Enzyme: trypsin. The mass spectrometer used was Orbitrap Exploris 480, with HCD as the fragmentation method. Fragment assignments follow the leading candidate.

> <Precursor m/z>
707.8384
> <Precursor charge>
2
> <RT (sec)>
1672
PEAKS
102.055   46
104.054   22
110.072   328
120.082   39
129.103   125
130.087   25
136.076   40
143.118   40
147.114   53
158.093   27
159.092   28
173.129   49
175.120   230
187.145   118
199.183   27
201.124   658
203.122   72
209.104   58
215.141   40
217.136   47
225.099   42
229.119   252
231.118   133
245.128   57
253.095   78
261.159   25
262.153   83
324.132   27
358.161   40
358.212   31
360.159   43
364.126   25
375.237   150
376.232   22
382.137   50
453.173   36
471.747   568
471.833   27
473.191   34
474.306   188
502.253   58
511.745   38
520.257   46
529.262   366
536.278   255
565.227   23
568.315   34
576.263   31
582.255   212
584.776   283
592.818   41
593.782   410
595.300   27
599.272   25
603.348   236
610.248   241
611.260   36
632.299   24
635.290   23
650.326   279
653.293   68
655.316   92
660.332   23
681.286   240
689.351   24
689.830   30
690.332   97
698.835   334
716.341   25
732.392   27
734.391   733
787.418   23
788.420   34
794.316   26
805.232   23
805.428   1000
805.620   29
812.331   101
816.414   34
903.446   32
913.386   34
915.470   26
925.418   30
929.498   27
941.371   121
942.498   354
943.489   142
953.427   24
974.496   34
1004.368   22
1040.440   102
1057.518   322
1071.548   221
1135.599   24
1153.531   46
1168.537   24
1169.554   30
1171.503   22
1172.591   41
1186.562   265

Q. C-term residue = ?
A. R (arginine).

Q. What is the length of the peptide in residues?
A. Peptide length = 12 residues.

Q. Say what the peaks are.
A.
imm. E	102.055
imm. M	104.054
imm. H	110.072
y1-17	158.093
y1	175.120
a2	201.124
int HA	209.104
int DH-28	225.099
b2	229.119
y2-17	245.128
int DH	253.095
y2	262.153
int DHA	324.132
b3	358.161
y3-17	358.212
int MEV	360.159
int EDH-18	364.126
y3	375.237
int EDH	382.137
int EDHA	453.173
y8^2	471.747
b4	473.191
y4	474.306
y9-18^2	520.257
y9^2	529.262
a5	582.255
y10-18^2	584.776
y10^2	593.782
y5	603.348
b5	610.248
y11^2	650.326
a6	653.293
b6	681.286
prec-18^2	698.835
y6	734.391
y7-18	787.418
b7-18	794.316
y7	805.428
b7	812.331
b8	941.371
y8	942.498
b9	1040.440
y9	1057.518
b10	1153.531
y10-18	1168.537
y10	1186.562

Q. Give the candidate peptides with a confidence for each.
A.
- DIEDHAMEVLSR, probability 99%